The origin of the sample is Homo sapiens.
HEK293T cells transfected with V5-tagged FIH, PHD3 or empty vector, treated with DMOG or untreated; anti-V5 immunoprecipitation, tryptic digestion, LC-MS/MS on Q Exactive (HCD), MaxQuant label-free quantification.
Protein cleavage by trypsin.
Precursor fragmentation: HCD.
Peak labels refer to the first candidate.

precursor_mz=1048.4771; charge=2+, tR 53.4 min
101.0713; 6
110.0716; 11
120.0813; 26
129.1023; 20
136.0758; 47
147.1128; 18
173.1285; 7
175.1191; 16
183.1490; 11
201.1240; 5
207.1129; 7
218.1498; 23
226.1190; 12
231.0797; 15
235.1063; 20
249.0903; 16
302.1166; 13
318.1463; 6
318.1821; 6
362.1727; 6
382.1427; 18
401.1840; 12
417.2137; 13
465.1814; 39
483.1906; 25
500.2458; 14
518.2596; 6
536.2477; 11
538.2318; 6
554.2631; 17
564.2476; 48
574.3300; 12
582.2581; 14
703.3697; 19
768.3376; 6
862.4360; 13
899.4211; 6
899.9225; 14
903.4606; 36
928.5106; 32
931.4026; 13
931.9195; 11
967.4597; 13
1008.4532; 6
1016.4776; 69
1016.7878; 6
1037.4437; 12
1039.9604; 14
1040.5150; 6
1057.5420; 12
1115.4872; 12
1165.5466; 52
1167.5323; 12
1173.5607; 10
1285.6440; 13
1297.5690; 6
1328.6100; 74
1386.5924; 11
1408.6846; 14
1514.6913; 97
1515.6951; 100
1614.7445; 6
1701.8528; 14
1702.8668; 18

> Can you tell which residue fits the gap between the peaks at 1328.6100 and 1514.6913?
Spacing 186.0813 -> tryptophan (W), residue mass 186.0793.

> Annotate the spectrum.
147.1128 y1 +K; 218.1498 y2 +A; 574.3300 y5 +RAE; 703.3697 y6 +E; 903.4606 y8 +AE; 1165.5466 y10 +FD; 1328.6100 y11 +Y; 1514.6913 y12 +W; 235.1063 b2 +YA; 382.1427 b3 +M(ox); 483.1906 b4 +T; 582.2581 b5 +V; 768.3376 b6 +W; 931.4026 b7 +Y; 129.1023 y1-H2O; 201.1240 y2-NH3; 318.1463 b3-CH4SO; 465.1814 b4-H2O; 518.2596 b5-CH4SO; 564.2476 b5-H2O; 207.1129 a2; 554.2631 a5; 1016.4776 precursor-CH4SO++; 1039.9604 precursor-NH3++; 231.0797 internal M(ox)T-H2O; 249.0903 internal M(ox)T; 120.0813 Imm-F; 136.0758 Imm-Y; 1515.6951 y12 13C

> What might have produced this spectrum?
- YAM(ox)TVWYFDAEERAEAK (prob. 99%)

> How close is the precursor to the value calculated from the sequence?
With a calculated m/z of 1048.4751, the error comes to +1.9 ppm.

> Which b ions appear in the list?
b2, b3, b4, b5, b6 and b7.

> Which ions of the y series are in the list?
y1, y2, y5, y6, y8, y10, y11 and y12.